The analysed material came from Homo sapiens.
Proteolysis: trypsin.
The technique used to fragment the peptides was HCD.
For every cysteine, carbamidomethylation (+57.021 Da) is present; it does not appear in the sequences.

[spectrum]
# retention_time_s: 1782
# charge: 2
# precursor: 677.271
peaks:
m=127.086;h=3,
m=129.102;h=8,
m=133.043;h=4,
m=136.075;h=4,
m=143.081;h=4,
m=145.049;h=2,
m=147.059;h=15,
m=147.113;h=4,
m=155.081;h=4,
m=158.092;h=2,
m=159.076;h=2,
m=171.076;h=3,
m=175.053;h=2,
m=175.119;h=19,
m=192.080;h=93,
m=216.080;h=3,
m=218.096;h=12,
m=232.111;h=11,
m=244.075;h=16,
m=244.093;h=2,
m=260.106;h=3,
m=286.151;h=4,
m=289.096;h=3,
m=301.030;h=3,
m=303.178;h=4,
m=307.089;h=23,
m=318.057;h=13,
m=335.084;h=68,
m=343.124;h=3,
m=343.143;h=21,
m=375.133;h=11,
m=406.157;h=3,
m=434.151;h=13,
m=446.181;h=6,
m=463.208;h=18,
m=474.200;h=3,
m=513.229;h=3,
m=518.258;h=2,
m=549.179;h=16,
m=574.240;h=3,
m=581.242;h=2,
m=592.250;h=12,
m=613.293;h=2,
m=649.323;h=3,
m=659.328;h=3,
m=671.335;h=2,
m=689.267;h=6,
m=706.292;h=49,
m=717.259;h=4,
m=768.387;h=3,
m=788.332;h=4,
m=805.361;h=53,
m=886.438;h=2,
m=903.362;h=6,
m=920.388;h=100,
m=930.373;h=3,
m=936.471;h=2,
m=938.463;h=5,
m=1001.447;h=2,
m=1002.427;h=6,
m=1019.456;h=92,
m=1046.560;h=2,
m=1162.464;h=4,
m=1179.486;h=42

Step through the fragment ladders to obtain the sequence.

From precursor m/z 677.271 and charge 2+, the neutral mass comes to 1352.527 Da.

We read the y series from the C-terminus, starting from water plus a proton (19.018):
y1 175.119: +156.101 = R
y2 303.178: +128.059 = Q
y3 463.208: +160.030 = C(+57.02)
y4 592.250: +129.042 = E
y5 706.292: +114.042 = N
y6 805.361: +99.069 = V
y7 920.388: +115.027 = D
y8 1019.456: +99.068 = V
y9 1179.486: +160.030 = C(+57.02)
From the final y ion to the whole peptide (MH+): 174.05 = maybe S + S

The b ladder begins at 1.007 (a proton) and is read from the N-terminus:
b? 175.053: +174.046 = maybe S + S
b? 335.084: +160.031 = C(+57.02)
b? 434.151: +99.067 = V
b? 549.179: +115.028 = D

These steps get as far as [174.046]CVDVNECQR, leaving the gaps open.

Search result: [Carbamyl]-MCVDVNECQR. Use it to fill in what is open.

[Carbamyl]-M weighs 174.046, for the gap of 174.046.
Its calculated mass is 1352.527 Da, and the precursor gives 1352.527.

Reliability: very strong, 99%
What each peak is: [(133.043, "C(cam) immonium"), (147.059, "a1"), (158.092, "y1-NH3"), (175.053, "b1"), (175.119, "y1"), (232.111, "int. CV-CO"), (244.093, "int. NE"), (260.106, "int. CV"), (286.151, "y2-NH3"), (289.096, "int. CQ"), (303.178, "y2"), (307.089, "a2"), (335.084, "b2"), (375.133, "int. CVD"), (406.157, "a3"), (434.151, "b3"), (446.181, "y3-NH3"), (463.208, "y3"), (474.200, "int. CVDV"), (549.179, "b4"), (574.240, "y4-H2O"), (581.242, "y9-H2O^2"), (592.250, "y4"), (689.267, "y5-NH3"), (706.292, "y5"), (788.332, "y6-NH3"), (805.361, "y6"), (903.362, "y7-NH3"), (920.388, "y7"), (1001.447, "y8-H2O"), (1002.427, "y8-NH3"), (1019.456, "y8"), (1162.464, "y9-NH3"), (1179.486, "y9")]